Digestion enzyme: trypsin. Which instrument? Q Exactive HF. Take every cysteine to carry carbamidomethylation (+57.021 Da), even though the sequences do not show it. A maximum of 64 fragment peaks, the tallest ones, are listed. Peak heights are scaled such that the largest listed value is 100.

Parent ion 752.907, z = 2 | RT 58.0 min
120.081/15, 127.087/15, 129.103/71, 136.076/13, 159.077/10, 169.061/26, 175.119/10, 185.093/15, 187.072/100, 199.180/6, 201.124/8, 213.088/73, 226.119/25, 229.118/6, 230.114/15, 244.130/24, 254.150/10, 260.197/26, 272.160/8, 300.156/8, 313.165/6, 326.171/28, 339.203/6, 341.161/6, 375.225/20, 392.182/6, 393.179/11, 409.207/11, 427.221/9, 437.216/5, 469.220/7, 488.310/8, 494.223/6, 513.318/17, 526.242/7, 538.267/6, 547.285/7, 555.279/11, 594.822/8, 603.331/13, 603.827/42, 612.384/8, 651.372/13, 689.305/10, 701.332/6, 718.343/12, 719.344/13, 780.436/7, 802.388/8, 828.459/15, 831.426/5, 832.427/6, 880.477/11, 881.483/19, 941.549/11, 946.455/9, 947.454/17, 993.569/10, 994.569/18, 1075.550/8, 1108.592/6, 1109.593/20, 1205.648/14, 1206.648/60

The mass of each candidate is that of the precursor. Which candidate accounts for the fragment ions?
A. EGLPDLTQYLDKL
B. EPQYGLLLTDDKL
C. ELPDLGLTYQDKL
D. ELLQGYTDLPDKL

Candidate A, EGLPDLTQYLDKL. A count of matched b and y ions gives 11 for A, 2 for B, 3 for C and 2 for D.

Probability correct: 99%
Assignments:
- 136.076: Imm-Y
- 159.077: a2
- 169.061: b2-H2O
- 187.072: b2
- 260.197: y2
- 272.160: a3
- 300.156: b3
- 326.171: LPD internal
- 375.225: y3
- 392.182: YLD internal
- 393.179: TQY internal
- 427.221: PDLT internal
- 488.310: y4
- 494.223: b5-H2O
- 555.279: PDLTQ internal
- 603.331: y10++
- 651.372: y5
- 718.343: PDLTQY internal
- 880.477: y7
- 993.569: y8
- 1108.592: y9
- 1205.648: y10